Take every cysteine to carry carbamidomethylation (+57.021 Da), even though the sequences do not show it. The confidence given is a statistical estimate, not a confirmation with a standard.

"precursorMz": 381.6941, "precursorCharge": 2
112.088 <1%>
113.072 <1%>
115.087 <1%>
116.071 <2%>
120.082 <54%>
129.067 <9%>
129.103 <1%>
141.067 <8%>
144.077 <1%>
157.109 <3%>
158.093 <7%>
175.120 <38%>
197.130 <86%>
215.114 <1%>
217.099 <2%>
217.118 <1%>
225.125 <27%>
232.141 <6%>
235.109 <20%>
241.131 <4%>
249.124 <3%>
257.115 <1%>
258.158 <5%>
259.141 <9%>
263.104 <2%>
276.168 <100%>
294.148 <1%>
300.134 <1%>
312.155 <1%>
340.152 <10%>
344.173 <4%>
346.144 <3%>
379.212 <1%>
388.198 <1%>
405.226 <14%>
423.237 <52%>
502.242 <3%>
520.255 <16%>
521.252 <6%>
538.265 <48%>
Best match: (pyro)-QLDFTR
Match confidence: fairly high, 90%
Other possibilities: -
Modifications: cyclisation to pyroglutamate on the N-terminus
Molecular formula: C34H51N9O11
Error: +3.7 ppm
Source protein: Spindle assembly abnormal protein 6 homolog (SASS6, Q6UVJ0)
Neutral mass: 761.374 Da
Peak annotations:
y2	276.168
a2	197.130
immonium F	120.082
y3	423.237
y4	538.265
y1	175.120
b2	225.125
internal DF-CO	235.109
y4-H2O	520.255
y3-H2O	405.226
b3	340.152
y2-NH3	259.141
y1-NH3	158.093
y2-H2O	258.158
y1-H2O	157.109
internal FT	249.124
internal DF	263.104
immonium R-NH3	112.088
a3	312.155

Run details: The specimen is from Homo sapiens. Protease used: trypsin. Fragmentation was carried out by HCD.